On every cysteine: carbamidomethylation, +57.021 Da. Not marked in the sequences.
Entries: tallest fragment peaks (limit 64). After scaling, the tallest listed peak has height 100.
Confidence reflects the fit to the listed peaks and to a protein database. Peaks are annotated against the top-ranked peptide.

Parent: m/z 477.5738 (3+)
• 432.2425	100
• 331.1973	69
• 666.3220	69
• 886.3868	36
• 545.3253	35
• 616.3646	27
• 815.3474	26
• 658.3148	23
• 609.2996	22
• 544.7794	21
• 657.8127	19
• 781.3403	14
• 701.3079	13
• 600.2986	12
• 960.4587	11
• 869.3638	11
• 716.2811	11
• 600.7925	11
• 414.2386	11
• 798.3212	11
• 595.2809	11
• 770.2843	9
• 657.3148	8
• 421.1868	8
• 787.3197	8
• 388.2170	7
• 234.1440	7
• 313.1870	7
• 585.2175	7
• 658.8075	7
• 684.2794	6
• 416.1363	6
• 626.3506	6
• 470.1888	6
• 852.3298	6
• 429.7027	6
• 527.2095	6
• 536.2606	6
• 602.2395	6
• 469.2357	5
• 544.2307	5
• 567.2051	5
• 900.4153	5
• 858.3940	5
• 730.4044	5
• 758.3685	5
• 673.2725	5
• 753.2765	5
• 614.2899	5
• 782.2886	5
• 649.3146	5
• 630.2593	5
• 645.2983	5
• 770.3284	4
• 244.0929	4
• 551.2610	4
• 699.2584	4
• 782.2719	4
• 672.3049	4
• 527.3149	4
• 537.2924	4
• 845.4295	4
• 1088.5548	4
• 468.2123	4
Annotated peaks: 234.1440 -> y2; 331.1973 -> y3; 432.2425 -> y4; 545.3253 -> y5; 616.3646 -> y6; 730.4044 -> y7; 845.4295 -> y8; 960.4587 -> y9; 1088.5548 -> y10; 544.7794 -> y10 2+; 609.2996 -> y11 2+; 666.3220 -> y12 2+; 701.3079 -> b6; 815.3474 -> b7; 886.3868 -> b8; 313.1870 -> y3-H2O; 527.3149 -> y5-H2O; 536.2606 -> y10-NH3 2+; 600.2986 -> y11-H2O 2+; 600.7925 -> y11-NH3 2+; 657.3148 -> y12-H2O 2+; 657.8127 -> y12-NH3 2+; 684.2794 -> b6-NH3; 798.3212 -> b7-NH3; 869.3638 -> b8-NH3; 858.3940 -> a8; 244.0929 -> internal NE; 416.1363 -> internal DDNA; 658.3148 -> y12-NH3 2+ isotope
Suggested sequence: VNEKDDNAITPSK
Probability correct: 99%
Mods: none
Elemental formula: C59H99N17O24
Theoretical neutral mass: 1429.7049 Da
Mass error: -3.7 ppm
Intensity explained: 73%
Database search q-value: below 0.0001

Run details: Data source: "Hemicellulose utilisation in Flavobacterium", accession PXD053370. Organism(s): Flavobacterium sp. F52. Cultures harvested at mid-late growth, lysed by boiling in LDS buffer, single SDS-PAGE gel band excised, reduced/alkylated, trypsin digested; nanoLC-ESI-MS/MS on Orbitrap Fusion, 60 min gradient, 25 cm column; MaxQuant LFQ. The digest was prepared with trypsin. Recorded on Orbitrap Fusion.